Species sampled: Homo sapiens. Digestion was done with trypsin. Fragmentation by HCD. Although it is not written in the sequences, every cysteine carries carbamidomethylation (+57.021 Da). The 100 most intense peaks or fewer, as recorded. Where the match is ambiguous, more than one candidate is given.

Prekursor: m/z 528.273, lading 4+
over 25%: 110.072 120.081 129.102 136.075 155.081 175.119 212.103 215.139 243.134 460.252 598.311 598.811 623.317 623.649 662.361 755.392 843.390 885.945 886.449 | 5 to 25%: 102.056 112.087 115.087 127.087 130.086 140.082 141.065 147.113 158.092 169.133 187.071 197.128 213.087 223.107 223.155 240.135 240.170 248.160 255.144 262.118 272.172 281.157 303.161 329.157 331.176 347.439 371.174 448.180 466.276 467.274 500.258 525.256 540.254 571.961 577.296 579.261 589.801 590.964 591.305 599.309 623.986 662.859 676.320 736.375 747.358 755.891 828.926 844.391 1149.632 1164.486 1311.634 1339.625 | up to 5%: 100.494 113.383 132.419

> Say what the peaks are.
| m/z | ion |
|---|---|
| 175.119 | y1 +R |
| 272.172 | y2 +P |
| 460.252 | y4 +TS |
| 843.390 | y9 |
| 598.311 | y12^2 +PVR |
| 662.361 | y13^2 +K |
| 755.392 | y15^2 +GE |
| 828.926 | y16^2 +F |
| 571.961 | y17^3 +G |
| 885.945 | y18^2 +G |
| 590.964 | y18^3 |
| 623.317 | y19^3 +P |
| 243.134 | b2 +LE |
| 158.092 | y1-NH3 |
| 255.144 | y2-NH3 |
| 589.801 | y12-NH3^2 |
| 215.139 | a2 |
| 127.087 | internal PG-CO |
| 155.081 | internal PG |
| 169.133 | internal PV-CO |
| 187.071 | internal GE |
| 197.128 | internal PV |
| 212.103 | internal PGG |
| 262.118 | internal GGF |
| 102.056 | imm(E) |
| 112.087 | imm(R-NH3) |
| 120.081 | imm(F) |
| 598.811 | y12^2 13C |
| 599.309 | y12^2 13C2 |
| 623.649 | y19^3 13C |
| 623.986 | y19^3 13C2 |
| 662.859 | y13^2 13C |
| 755.891 | y15^2 13C |
| 844.391 | y9 13C |
| 886.449 | y18^2 13C |

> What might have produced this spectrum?
1. LEPGGFGEKPVRPGGGDTSPR (99%)

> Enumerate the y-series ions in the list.
y1, y2, y4, y9, y12, y13, y15, y16, y17, y18 and y19.

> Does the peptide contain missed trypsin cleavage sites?
Missed sites: 0.

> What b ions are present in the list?
b2.